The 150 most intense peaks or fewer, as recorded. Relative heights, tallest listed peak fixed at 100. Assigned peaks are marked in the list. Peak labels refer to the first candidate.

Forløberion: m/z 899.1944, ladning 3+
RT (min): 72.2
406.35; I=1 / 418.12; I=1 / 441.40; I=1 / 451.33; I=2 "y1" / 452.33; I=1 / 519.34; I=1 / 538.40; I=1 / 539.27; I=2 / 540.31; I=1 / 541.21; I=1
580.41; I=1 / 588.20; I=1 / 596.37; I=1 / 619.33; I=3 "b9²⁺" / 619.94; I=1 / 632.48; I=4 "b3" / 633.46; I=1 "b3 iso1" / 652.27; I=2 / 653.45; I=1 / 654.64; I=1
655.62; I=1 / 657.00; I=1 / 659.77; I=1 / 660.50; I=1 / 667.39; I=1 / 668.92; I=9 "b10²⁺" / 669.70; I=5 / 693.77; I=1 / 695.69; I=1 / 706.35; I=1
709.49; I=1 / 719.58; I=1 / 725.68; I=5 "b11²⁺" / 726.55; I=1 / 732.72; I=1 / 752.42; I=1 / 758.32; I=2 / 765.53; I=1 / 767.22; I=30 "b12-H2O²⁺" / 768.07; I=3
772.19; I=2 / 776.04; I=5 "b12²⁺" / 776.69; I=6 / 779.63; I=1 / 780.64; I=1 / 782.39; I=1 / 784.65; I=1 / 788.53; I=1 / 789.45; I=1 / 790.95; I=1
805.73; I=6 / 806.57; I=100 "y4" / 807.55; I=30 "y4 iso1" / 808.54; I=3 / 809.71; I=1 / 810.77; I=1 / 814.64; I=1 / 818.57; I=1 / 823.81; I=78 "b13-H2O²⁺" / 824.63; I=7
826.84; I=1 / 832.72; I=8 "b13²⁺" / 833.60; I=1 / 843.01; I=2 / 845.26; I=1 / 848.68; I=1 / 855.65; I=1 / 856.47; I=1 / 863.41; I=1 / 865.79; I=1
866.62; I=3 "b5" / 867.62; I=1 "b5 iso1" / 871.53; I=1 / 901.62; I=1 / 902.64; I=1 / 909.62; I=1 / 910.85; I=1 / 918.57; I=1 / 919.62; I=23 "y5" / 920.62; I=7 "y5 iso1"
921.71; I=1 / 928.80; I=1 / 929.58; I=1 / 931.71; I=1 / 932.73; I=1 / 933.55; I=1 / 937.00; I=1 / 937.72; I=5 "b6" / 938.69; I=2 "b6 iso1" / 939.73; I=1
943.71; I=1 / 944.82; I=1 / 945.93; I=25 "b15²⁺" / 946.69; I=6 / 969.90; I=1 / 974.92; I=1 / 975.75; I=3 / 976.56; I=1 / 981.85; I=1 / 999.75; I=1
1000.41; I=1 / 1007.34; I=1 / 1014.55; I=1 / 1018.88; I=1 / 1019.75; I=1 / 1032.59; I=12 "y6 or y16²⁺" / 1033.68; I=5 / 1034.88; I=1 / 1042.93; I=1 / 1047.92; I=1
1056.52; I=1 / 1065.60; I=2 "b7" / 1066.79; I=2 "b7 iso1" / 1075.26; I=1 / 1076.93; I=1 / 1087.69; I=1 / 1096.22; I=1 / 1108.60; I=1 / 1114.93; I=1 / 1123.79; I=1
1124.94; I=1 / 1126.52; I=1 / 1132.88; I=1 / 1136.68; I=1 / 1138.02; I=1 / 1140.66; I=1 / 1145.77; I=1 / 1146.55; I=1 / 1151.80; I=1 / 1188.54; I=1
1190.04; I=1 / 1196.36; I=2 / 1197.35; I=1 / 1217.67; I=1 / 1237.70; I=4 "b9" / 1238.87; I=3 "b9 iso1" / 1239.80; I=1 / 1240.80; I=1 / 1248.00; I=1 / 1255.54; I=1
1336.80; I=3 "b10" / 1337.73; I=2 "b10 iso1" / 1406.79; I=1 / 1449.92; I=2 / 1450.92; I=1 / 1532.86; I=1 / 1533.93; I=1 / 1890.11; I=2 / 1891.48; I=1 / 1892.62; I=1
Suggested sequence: [+304.2054]-TLLSFAQGDVLTLLIPEEK[+304.2054] (confidence 99%)
Modifications: an iTRAQ 8-plex tag on the N-terminus and an iTRAQ 8-plex tag on K19; Formula: C110[13C]14H207N27[15N]2O36; Precursor mass error: -2.0 ppm; Matched intensity: 71%; Bonds covered: 12 of 18; Protein match: BAR/IMD domain-containing adapter protein 2-like 1 (Baiap2l1, Q3KR97); Position in protein: 358-376; Stretches of unproven order: T1-L3, S4-F5, G8-D9, P16-E18

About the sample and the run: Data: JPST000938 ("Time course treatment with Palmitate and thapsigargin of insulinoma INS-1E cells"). Organism of origin: Rattus rattus. Conditions of this sample: material: INS-1E insulinoma cells; strain: INS-1E. Proteins were cut into peptides with trypsin. How were the spectra acquired? On LTQ Orbitrap Velos, using CID. Fragment masses are of low resolution, good to about 0.5 m/z.